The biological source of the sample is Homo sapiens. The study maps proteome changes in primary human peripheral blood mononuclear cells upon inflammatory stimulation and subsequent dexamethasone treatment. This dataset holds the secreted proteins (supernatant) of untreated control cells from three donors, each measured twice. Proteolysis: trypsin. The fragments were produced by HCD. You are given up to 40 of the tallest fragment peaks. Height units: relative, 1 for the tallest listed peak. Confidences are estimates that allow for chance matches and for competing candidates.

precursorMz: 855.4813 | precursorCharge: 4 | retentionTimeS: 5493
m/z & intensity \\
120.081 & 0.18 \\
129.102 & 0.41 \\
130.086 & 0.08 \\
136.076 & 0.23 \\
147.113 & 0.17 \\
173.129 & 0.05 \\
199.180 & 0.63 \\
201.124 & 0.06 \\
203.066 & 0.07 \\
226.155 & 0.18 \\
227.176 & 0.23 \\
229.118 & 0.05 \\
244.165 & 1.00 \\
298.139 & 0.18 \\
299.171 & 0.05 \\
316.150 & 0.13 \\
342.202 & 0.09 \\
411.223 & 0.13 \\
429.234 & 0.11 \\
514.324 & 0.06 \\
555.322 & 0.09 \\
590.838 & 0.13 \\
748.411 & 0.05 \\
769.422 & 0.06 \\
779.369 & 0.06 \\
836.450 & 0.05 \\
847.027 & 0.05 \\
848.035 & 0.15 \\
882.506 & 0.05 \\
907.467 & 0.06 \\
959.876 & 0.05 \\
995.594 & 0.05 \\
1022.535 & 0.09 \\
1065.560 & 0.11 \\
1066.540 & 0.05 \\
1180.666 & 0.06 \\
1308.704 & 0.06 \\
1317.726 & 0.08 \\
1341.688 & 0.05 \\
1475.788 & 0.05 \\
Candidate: LLDSLPSDTRLVLLNAIYLSAKWKTTFDPK 0.90
PTMs: none
Molecular formula: C159H256N38O45
Error: +1.4 ppm
Cleavages seen: 9 of 29
Protein's organism: Homo sapiens
Fragment ions:
m/z 147.113: y(1)
m/z 244.165: y(2)
m/z 836.450: y(7)
m/z 1022.535: y(8)
m/z 1308.704: y(11)
m/z 959.876: y(25)+++
m/z 227.176: b(2)
m/z 342.202: b(3)
m/z 429.234: b(4)
m/z 129.102: y(1)-H2O
m/z 130.086: y(1)-NH3
m/z 226.155: y(2)-H2O
m/z 411.223: b(4)-H2O
m/z 199.180: a(2)
m/z 173.129: internal-SL-CO
m/z 201.124: internal-SL
m/z 203.066: internal-DS
m/z 229.118: internal-LD
m/z 298.139: internal-LDS-H2O
m/z 299.171: internal-LNA
m/z 316.150: internal-LDS
m/z 120.081: imm F
m/z 136.076: imm Y